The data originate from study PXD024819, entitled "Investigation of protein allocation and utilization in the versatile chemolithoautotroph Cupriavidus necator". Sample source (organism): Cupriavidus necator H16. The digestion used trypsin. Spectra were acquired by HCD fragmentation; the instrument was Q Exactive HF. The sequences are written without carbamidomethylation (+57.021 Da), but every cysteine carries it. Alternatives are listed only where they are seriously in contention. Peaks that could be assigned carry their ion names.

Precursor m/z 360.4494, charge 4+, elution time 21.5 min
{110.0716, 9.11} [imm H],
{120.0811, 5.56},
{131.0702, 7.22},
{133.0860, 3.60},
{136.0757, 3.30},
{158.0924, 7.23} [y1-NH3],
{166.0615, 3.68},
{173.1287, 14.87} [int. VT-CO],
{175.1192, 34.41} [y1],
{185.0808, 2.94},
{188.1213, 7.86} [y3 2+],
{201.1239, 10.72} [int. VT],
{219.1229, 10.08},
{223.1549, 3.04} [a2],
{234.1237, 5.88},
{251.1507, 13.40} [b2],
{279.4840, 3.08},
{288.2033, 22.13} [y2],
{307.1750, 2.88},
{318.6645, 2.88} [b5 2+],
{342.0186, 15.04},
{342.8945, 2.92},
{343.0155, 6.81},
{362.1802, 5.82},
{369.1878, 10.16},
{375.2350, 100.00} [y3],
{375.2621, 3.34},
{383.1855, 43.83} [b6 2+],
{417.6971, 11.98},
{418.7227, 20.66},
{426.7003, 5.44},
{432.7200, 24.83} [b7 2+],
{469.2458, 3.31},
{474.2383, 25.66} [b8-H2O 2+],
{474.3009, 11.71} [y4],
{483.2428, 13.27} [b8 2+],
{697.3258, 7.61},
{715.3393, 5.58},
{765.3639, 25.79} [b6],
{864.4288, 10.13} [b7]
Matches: {"LHNRDEVTVSLR": 0.99}
Modifications: none
Formula: C60H103N21O20
Calculated mass: 1437.7688 Da
Share of listed intensity explained: 72%
Backbone bonds with an ion: 8 of 11
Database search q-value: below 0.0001
From protein: DNA-directed RNA polymerase subunit alpha (rpoA, Q0K645)
Protein's organism: Cupriavidus necator
Measured neutral mass: 1437.768 Da
Residues whose order the peaks leave open: L1-H2, N3-D5